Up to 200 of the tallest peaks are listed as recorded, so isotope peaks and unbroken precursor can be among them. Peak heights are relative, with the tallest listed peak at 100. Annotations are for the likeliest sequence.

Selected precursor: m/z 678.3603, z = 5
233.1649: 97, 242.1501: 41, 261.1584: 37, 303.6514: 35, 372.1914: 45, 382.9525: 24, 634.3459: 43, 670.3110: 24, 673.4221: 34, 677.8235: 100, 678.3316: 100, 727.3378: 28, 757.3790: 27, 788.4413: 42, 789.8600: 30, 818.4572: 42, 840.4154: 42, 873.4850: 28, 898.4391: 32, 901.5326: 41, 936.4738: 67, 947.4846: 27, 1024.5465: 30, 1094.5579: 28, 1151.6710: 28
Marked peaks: b3-NH3 = 372.1914, y7 = 788.4413, b2 = 242.1501, y8 = 901.5326, y6 = 673.4221, y10 = 1151.6710, y15++ = 873.4850, b7-H2O = 757.3790
ID: QIFLASDPDREGEAISWHLAHILDLDLKGK
Confidence in the match: 60%
Runners-up: none
Measured neutral mass: 3386.765 Da

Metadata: The sample material stems from Streptococcus mutans serotype C. Conditions of this sample: material: cytoplasmic membrane; medium: Terleckyj defined medium; genotype: sfp deletion. Proteolysis: trypsin. Mass spectrometer used: Q Exactive HF.